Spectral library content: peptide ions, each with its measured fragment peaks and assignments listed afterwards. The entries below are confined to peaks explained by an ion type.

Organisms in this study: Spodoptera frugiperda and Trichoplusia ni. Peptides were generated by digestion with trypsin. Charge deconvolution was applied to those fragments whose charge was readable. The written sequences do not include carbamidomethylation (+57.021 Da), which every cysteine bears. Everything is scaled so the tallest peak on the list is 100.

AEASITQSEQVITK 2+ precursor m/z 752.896
201.0870, 100.0 (b2)
1033.5518, 47.0 (y9)
341.1457, 42.9 (b4-H2O)
173.0922, 42.1 (a2)
248.1605, 27.9 (y2)
272.1242, 27.7 (b3)
804.4464, 27.2 (y7)
129.1024, 20.7 (y1-H2O)
361.2444, 20.7 (y3)
147.1128, 20.1 (y1)
359.1560, 17.9 (b4)
345.1404, 14.4 (int. QSE)
230.1137, 12.0 (int. TQ)
460.3126, 12.0 (y4)
173.1283, 11.5 (int. SI-CO)
932.5061, 11.3 (y8)
159.0765, 10.1 (int. AS)
130.0864, 9.6 (y1-NH3)
915.4834, 9.3 (y8-NH3)
201.1230, 9.1 (int. SI)
215.1390, 8.3 (int. IT)
1233.6671, 8.0 (y11)
1146.6367, 7.9 (y10)
588.3707, 7.8 (y5)
717.4138, 6.7 (y6)
217.0817, 6.5 (int. SE)
454.2320, 5.4 (b5-H2O)
327.1299, 5.2 (int. QSE-H2O)
230.1492, 4.7 (y2-H2O)
Confidence: 99%

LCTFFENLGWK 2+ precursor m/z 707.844
120.0811, 100.0 (immonium F)
147.1129, 47.1 (y1)
129.1024, 38.2 (y1-H2O)
274.1223, 36.3 (b2)
893.4523, 36.0 (y7)
1141.5673, 29.6 (y9)
390.2136, 26.1 (y3)
130.0865, 24.5 (y1-NH3)
1040.5190, 23.9 (y8)
746.3814, 20.7 (y6)
246.1259, 16.1 (a2)
617.3427, 16.1 (y5)
159.0917, 14.6 (immonium W)
333.1935, 12.0 (y2)
133.0435, 11.8 (immonium C(cam))
503.2980, 9.8 (y4)
Confidence: 99%

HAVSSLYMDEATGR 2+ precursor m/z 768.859
209.1033, 100.0 (b2)
110.0716, 73.5 (immonium H)
1328.6145, 48.5 (y12)
290.1610, 44.1 (b3-H2O)
1229.5459, 42.4 (y11)
181.1084, 42.4 (a2)
533.2676, 27.0 (y5)
1399.6512, 25.7 (y13)
942.3967, 17.7 (y8)
308.1718, 15.2 (b3)
1142.5138, 13.7 (y10)
404.2249, 9.5 (y4)
1055.4810, 8.6 (y9)
779.3336, 7.4 (y7)
175.1190, 7.2 (y1)
648.2964, 4.8 (y6)
377.1927, 4.4 (b4-H2O)
1310.6053, 3.8 (y12-H2O)
1211.5333, 3.3 (y11-H2O)
464.2255, 3.1 (b5-H2O)
395.2031, 3.0 (b4)
158.0923, 2.8 (y1-NH3)
577.3100, 2.7 (b6-H2O)
232.1405, 2.4 (y2)
595.3187, 2.4 (b6)
333.1878, 2.2 (y3)
515.2541, 2.2 (y5-H2O)
136.0757, 2.2 (immonium Y)
316.1617, 2.1 (y3-NH3)
758.3836, 2.0 (b7)
143.1179, 2.0 (int. AV-CO)
482.2361, 1.7 (b5)
567.3265, 1.7 (a6)
215.1140, 1.5 (y2-NH3)
171.1126, 1.5 (int. AV)
1381.6456, 1.5 (y13-H2O)
112.0873, 1.3 (immonium R-NH3)
451.2190, 1.2 (int. SSLY)
631.2668, 1.2 (y6-NH3)
Confidence: 99%

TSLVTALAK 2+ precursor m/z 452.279
161.0922, 100.0 (a2)
129.1024, 77.0 (y1-H2O)
503.3192, 76.6 (y5)
602.3889, 71.0 (y6)
189.0871, 60.4 (b2)
147.1129, 54.3 (y1)
218.1501, 50.1 (y2)
284.1608, 39.6 (b3-H2O)
715.4700, 36.1 (y7)
201.1234, 34.8 (y2-NH3)
130.0865, 32.5 (y1-NH3)
286.1761, 31.9 (int. TAL)
331.2339, 31.4 (y3)
254.1495, 29.7 (int. VTA-H2O)
402.2720, 22.5 (y4)
385.2449, 21.5 (y4-NH3)
357.2109, 20.5 (int. TALA)
171.0767, 18.9 (b2-H2O)
272.1608, 13.1 (int. VTA)
802.5085, 12.6 (y8)
200.1395, 12.5 (y2-H2O)
Confidence: 99%

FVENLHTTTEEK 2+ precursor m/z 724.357
219.1492, 100.0 (a2)
120.0810, 99.7 (immonium F)
129.1024, 48.7 (y1-H2O)
845.3989, 47.9 (y7)
708.3403, 32.5 (y6)
247.1442, 32.2 (b2)
1201.5688, 30.6 (y10)
276.1542, 29.1 (y2)
258.1452, 28.7 (y2-H2O)
147.1129, 26.3 (y1)
1183.5592, 22.0 (y10-H2O)
130.0864, 20.5 (y1-NH3)
110.0716, 19.7 (immonium H)
607.2936, 18.8 (y5)
1072.5259, 16.9 (y9)
827.3893, 16.5 (y7-H2O)
958.4841, 12.3 (y8)
244.0928, 11.0 (int. EN)
506.2446, 9.1 (y4)
490.2309, 7.7 (b4)
239.1139, 7.2 (int. HT)
376.1870, 7.0 (b3)
387.1876, 6.9 (y3-H2O)
740.3712, 6.4 (b6)
1300.6343, 6.3 (y11)
494.2350, 6.3 (int. ENLH)
343.1611, 5.4 (int. VEN)
603.3136, 5.2 (b5)
221.1032, 5.1 (int. HT-H2O)
251.1499, 4.8 (int. LH)
226.0825, 4.7 (int. EN-H2O)
1154.5396, 4.7 (b10-H2O)
229.1182, 4.7 (int. VE)
357.1763, 4.6 (int. ENL)
405.1960, 4.6 (y3)
712.3776, 4.5 (a6)
466.2399, 4.2 (int. NLHT)
841.4195, 3.7 (b7)
1025.4955, 3.7 (b9-H2O)
690.3268, 3.1 (y6-H2O)
Confidence: 99%

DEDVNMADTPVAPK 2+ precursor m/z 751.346
360.1036, 100.0 (b3)
245.0768, 58.6 (b2)
244.1656, 57.6 (y2)
217.0819, 39.4 (a2)
511.3241, 33.3 (y5)
315.2026, 29.9 (y3)
798.4353, 25.5 (y8)
1043.5186, 23.7 (y10)
612.3715, 20.9 (y6)
187.1077, 20.8 (int. DV-CO)
342.0928, 14.5 (b3-H2O)
147.1128, 13.6 (y1)
929.4756, 13.6 (y9)
268.1655, 12.6 (int. PVA)
727.3994, 12.4 (y7)
129.1024, 11.1 (y1-H2O)
226.1550, 10.9 (y2-H2O)
288.1189, 10.7 (int. ADT)
329.1455, 8.7 (int. DVN)
459.1733, 8.0 (b4)
214.1187, 7.7 (int. VN)
215.1028, 7.7 (int. DV)
431.1780, 6.7 (a4)
197.1285, 6.0 (int. PV)
369.2135, 5.6 (int. TPVA)
227.0661, 5.5 (b2-H2O)
169.0972, 4.8 (int. AP)
169.1334, 4.8 (int. PV-CO)
1026.4943, 4.6 (y10-NH3)
556.1893, 4.1 (b5-NH3)
130.0864, 4.0 (y1-NH3)
704.2556, 3.7 (b6)
317.1279, 3.3 (int. NMA)
270.1082, 3.1 (int. ADT-H2O)
1142.5867, 2.9 (y11)
573.2141, 2.8 (b5)
298.1760, 2.6 (y3-NH3)
419.1603, 2.6 (int. MADT)
441.1570, 2.6 (b4-H2O)
780.4186, 2.4 (y8-H2O)
Confidence: 99%